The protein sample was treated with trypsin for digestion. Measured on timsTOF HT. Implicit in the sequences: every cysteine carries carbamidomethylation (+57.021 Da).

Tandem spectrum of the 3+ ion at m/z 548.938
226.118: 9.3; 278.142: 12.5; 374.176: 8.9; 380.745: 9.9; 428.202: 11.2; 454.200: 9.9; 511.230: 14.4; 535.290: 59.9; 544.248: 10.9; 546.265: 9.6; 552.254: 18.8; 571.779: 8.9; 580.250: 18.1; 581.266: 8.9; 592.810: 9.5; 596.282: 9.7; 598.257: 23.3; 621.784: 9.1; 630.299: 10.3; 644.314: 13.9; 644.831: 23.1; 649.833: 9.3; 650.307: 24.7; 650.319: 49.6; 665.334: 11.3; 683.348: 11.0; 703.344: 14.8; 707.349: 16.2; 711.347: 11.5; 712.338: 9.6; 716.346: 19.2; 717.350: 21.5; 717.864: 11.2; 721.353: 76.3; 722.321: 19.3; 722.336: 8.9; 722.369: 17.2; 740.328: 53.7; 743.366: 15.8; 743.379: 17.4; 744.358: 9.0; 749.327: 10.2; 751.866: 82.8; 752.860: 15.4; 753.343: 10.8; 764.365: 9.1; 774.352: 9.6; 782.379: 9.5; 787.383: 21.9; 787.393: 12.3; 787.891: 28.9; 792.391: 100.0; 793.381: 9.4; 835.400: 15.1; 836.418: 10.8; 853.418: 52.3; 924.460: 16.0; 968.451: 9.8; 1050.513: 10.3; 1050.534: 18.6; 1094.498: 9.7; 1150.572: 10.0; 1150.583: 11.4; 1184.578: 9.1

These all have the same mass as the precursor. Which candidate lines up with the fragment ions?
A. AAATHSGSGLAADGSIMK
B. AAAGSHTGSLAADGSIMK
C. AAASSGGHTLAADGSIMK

Candidate B. Matched b and y ions stand at 11 for A, 13 for B and 10 for C.

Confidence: 99%
Fragment assignments:
mz,ion
535.290,y5+
650.319,y6+
721.353,y7+
792.391,y8+
1150.572,y12+
644.314,y13++
716.346,y15++
751.866,y16++
787.383,y17++
596.282,b7+
740.328,b9+
853.418,b10+
924.460,b11+
703.344,y7-H2O+
707.349,y15-H2O++
743.366,y16-NH3++
722.321,b9-H2O+
835.400,b10-H2O+
712.338,a9+
787.891,y17++ iso1